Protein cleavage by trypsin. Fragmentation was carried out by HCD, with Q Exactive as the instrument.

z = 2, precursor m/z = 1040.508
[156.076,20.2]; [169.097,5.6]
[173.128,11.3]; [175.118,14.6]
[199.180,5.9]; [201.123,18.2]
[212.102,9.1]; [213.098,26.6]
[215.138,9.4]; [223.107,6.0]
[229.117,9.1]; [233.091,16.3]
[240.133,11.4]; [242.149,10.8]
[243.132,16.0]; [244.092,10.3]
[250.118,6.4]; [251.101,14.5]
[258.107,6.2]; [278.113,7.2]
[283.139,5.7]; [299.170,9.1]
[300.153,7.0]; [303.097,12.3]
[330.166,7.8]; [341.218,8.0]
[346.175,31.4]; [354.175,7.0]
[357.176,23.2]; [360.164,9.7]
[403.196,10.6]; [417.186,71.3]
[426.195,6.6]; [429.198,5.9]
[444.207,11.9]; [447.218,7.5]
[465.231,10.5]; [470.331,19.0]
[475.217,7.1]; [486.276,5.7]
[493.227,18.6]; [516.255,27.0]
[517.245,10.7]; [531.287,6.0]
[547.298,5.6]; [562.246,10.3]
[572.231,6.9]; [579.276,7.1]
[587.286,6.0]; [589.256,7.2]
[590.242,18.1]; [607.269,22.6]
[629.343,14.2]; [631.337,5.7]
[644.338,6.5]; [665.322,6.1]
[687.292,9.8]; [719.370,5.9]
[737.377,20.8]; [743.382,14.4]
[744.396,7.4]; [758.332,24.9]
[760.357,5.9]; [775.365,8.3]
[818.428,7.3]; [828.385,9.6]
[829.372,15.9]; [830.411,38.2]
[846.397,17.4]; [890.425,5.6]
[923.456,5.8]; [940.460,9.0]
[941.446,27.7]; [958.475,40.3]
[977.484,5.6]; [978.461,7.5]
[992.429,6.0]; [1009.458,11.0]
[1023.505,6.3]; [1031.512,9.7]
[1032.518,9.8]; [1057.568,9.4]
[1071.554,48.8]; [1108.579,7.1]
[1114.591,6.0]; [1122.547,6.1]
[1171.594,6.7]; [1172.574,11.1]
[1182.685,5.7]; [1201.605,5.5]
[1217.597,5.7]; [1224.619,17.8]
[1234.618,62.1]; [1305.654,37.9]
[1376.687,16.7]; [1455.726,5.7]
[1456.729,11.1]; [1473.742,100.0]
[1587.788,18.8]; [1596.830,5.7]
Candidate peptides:
1) YSLENPAAYIQSNLVGFGH: 99%
Modified residues: none
Calculated mass: 2079.0062 Da
Cleavages seen: 16 of 18
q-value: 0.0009
Observed mass: 2079.001 Da
Specificity: one end was not made by the enzyme
Residues whose order the peaks leave open: Y1-S2, L3-E4
Fragment annotation: y1 (156.08), internal-PA (169.10), internal-SL-28 (173.13), internal-SL (201.12), internal-NP (212.10), y2 (213.10), internal-LE-28 (215.14), a2 (223.11), b2-18 (233.09), internal-PAA (240.13), internal-IQ (242.15), internal-LE (243.13), internal-EN (244.09), b2 (251.10), internal-NPA (283.14), internal-SLE (330.17), b3-18 (346.18), internal-NPAA (354.18), internal-LEN (357.18), y3 (360.16), internal-PAAY (403.20), y4 (417.19), internal-SLEN (444.21), a4 (465.23), b4-18 (475.22), b4 (493.23), y5 (516.26), a5 (579.28), b5-18 (589.26), b5-17 (590.24), b5 (607.27), y6 (629.34), internal-PAAYIQ (644.34), b6-17 (687.29), y14^2+ (737.38), y7 (743.38), b7-17 (758.33), b7 (775.37), b8-18 (828.39), b8-17 (829.37), y8 (830.41), b8 (846.40), y9-18 (940.46), y9-17 (941.45), y9 (958.48), b9-17 (992.43), b9 (1009.46), precursor-18^2+ (1031.51), y10 (1071.55), b10 (1122.55), y11-17 (1217.60), y11 (1234.62), y12 (1305.65), y13 (1376.69), y14-18 (1455.73), y14-17 (1456.73), y14 (1473.74), y15 (1587.79)